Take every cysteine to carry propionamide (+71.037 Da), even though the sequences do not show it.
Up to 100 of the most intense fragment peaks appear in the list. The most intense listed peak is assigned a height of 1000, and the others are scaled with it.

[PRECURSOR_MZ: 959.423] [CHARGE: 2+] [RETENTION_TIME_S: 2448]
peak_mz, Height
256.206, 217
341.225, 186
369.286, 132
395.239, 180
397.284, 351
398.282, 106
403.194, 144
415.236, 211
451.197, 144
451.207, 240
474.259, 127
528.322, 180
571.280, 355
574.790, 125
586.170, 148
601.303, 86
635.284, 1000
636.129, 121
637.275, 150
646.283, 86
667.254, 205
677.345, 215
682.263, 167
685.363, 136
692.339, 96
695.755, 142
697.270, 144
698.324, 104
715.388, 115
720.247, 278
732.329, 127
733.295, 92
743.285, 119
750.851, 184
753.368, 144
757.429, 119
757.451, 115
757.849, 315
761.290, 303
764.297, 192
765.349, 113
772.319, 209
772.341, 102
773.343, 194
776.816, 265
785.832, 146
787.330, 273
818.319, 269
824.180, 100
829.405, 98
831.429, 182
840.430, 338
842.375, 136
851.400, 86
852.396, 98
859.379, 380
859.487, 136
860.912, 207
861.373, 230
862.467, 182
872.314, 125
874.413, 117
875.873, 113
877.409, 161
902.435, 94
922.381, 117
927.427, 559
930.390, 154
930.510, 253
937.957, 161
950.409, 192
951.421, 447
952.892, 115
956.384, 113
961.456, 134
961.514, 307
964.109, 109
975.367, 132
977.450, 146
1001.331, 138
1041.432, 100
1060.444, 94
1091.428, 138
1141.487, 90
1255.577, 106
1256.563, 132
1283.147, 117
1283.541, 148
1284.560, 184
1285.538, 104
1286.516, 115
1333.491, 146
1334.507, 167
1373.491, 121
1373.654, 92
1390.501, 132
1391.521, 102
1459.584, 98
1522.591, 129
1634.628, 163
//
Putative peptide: GIIIMGEDDDSHPSEM[+15.9949]R [confident]
Elemental formula: C77H124N22O31S2; Calculated monoisotopic mass: 1916.8244 Da; Bond coverage: 9 of 16; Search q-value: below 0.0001; Protein: PITH domain-containing protein 1 (PITHD1, Q9GZP4); Position in protein: 90-106; Order taken from the database: G1-I3, E7-D8, P13-S14, E15-R17
Peak identities: 635.284 is y5, 859.379 is y7, 571.280 is y5-CH4SO, 397.284 is b4, 761.290 is y13++, 256.206 is a3, 415.236 is internal IIMG, 667.254 is y11++, 950.409 is prec-H2O++, 528.322 is b5, 1634.628 is y14, 1283.541 is b12, 1333.491 is y11, 451.197 is y3, 695.755 is y12++, 369.286 is a4, 1390.501 is y12, 1373.491 is y12-NH3, 922.381 is y16-NH3++, 956.384 is y8-H2O, 772.341 is y6, 829.405 is b8

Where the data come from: In terms of species, the sample is from Homo sapiens. Cortex homogenised, sarkosyl-insoluble fraction isolated by ultracentrifugation, FASP trypsin digestion with acrylamide alkylation, C18 desalting; nanoElute C18 90 min gradient on timsTOF Pro in DDA-PASEF mode. Proteolytic enzyme: trypsin. The mass spectrometer used for acquisition was timsTOF Pro.